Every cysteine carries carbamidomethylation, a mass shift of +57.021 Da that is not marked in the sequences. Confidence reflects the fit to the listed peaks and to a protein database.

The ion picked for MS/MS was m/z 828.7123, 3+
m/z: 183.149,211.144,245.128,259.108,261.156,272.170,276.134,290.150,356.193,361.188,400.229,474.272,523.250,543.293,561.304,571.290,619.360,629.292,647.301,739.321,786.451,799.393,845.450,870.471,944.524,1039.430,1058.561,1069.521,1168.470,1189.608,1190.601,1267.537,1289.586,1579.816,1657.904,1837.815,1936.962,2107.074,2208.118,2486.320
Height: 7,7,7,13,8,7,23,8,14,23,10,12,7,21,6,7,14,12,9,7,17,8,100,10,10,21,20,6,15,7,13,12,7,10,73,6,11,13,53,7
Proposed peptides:
#1 SDSPFLPITCVVEGNETDDFNK [good]
Mods: only the fixed ones
Elemental formula: C107H162N26O40S
Precursor mass error: -0.5 ppm
Matched intensity: 15%
Bond coverage: 7 of 21
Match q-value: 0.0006
Protein: Gelsolin-like domain-containing protein (NEMVEDRAFT_v1g98719, A7RZ87)
Organism: Nematostella vectensis
Observed mass: 2483.115 Da
Stretches of unproven order: S1-L6, P7-V11, G14-E16, T17-D18, D19-F20, N21-K22
Peak annotations:
- y2, 261.16
- y4, 523.25
- y6, 739.32
- y9, 1039.43
- y10, 1168.47
- y11, 1267.54
- y16, 1837.82
- b6, 647.30
- b6-18, 629.29

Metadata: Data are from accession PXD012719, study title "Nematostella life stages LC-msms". Species: Nematostella vectensis. Proteolysis: trypsin. Acquisition instrument: Q Exactive. Processing: isotope clusters collapsed and converted to charge 1; other peaks left as measured.